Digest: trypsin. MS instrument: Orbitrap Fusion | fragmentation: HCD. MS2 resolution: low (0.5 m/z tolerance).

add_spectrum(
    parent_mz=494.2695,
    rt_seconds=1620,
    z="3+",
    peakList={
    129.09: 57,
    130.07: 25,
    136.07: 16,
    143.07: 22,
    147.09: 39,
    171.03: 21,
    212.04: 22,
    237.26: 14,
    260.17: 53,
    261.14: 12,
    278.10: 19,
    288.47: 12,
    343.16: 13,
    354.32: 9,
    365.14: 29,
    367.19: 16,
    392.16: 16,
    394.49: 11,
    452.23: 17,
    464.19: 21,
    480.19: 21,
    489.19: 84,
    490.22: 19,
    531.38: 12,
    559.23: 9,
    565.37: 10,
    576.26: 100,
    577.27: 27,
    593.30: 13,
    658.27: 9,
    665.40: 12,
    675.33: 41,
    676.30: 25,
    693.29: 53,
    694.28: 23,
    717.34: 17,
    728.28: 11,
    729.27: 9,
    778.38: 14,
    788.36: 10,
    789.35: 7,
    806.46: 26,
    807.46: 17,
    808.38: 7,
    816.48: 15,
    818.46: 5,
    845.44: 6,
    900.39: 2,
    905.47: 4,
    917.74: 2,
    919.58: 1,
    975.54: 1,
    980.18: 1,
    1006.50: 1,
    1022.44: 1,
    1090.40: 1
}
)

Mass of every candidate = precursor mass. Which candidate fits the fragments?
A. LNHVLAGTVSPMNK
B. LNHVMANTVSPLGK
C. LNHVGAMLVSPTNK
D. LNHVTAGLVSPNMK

LNHVTAGLVSPNMK, labeled D. Counting the matched b and y ions gives 13 for A, 5 for B, 6 for C and 17 for D.

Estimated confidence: 99%
Interpreted peaks: {"y1 +K": 147.09, "y2 +M": 278.10, "y3 +N": 392.16, "y4 +P": 489.19, "y5 +S": 576.26, "y6 +V": 675.33, "y7 +L": 788.36, "y8 +G": 845.44, "b3 +LNH": 365.14, "b4 +V": 464.19, "b5 +T": 565.37, "b7 +AG": 693.29, "b8 +L": 806.46, "b9 +V": 905.47, "y1-H2O": 129.09, "y2-H2O": 260.17, "y6-NH3": 658.27, "b12-H2O^2+": 593.30, "y5-NH3 or y11^2+": 559.23, "y4 isotope": 490.22, "y5 isotope": 577.27, "b7 isotope": 694.28, "b8 isotope": 807.46}